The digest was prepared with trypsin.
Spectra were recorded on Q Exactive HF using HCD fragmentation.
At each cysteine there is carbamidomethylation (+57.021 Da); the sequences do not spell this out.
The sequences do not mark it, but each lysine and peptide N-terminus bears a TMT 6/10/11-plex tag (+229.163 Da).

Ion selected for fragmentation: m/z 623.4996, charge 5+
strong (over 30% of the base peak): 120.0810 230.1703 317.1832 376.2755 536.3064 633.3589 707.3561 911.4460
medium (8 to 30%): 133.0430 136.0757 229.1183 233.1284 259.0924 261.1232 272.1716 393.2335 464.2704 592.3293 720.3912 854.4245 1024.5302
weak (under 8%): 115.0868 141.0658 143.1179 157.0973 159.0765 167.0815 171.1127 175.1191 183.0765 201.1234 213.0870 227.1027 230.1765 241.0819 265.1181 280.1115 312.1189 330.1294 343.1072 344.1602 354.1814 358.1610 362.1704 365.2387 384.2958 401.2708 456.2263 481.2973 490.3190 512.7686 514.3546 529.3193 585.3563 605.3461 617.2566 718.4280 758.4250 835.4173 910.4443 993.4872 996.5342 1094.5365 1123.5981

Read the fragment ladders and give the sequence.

Since the precursor at m/z 623.4996 has charge 5+, its neutral mass is 3112.462 Da.

Reading from the C-terminal end, the y series starts at water plus a proton (19.018):
y1 376.2755: +357.2577 = K(+229.16)
y2 536.3064: +160.0309 = C(+57.02)
y3 633.3589: +97.0525 = P
y4 720.3912: +87.0323 = S
y5 835.4173: +115.0261 = D
y7 993.4872: +158.0699 = perhaps A + S, or G + T (order unknown)
y8 1094.5365: +101.0493 = T
MH+ - last y ion: 2018.93 = a gap, left open

b fragments, read from the N-terminus, starting with one proton (1.007):
b1 393.2335: +392.2262 = Y with the terminal +229.16
b2 464.2704: +71.0369 = A
b3 592.3293: +128.0589 = Q
b4 707.3561: +115.0268 = D
b5 854.4245: +147.0684 = F
b6 911.4460: +57.0215 = G
b7 1024.5302: +113.0842 = L/I
b8 1123.5981: +99.0679 = V

Given the precursor mass, the b ion at 1123.5981 and the y ion at 1094.5365 break bonds that are 896.34 apart: a gap, left open

That gives YAQDFGLV[gap 896.34]T[gap 158.0699]DSPCK; these steps do not settle the rest. L is written for L/I.

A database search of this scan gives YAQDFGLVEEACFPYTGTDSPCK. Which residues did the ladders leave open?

Gap 896.34 -> EEAC[+57.0215]FPY (896.337)
Gap 158.0699 -> GT (158.069)
Calculated mass 3112.456 Da; observed 3112.462 Da.

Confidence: secure, 99%
Peak assignments: imm. F at 120.0810; imm. C(cam) at 133.0430; imm. Y at 136.0757; int TG-H2O at 141.0658; int GL-CO at 143.1179; int TG at 159.0765; int GL at 171.1127; int VE-CO at 201.1234; int VE at 229.1183; cleaved tag at 230.1703; int PY-CO at 233.1284; int EE-H2O at 241.0819; int EE at 259.0924; int PY at 261.1232; int YT at 265.1181; int EEA-H2O at 312.1189; y3^2+ at 317.1832; int EEA at 330.1294; int PYT-H2O at 344.1602; int VEE at 358.1610; int PYT at 362.1704; a1 at 365.2387; y1 at 376.2755; b1 at 393.2335; b2 at 464.2704; y2 at 536.3064; b3 at 592.3293; y3 at 633.3589; b4 at 707.3561; y4 at 720.3912; y5 at 835.4173; b5 at 854.4245; b6 at 911.4460; y7 at 993.4872; a7 at 996.5342; b7 at 1024.5302; y8 at 1094.5365; b8 at 1123.5981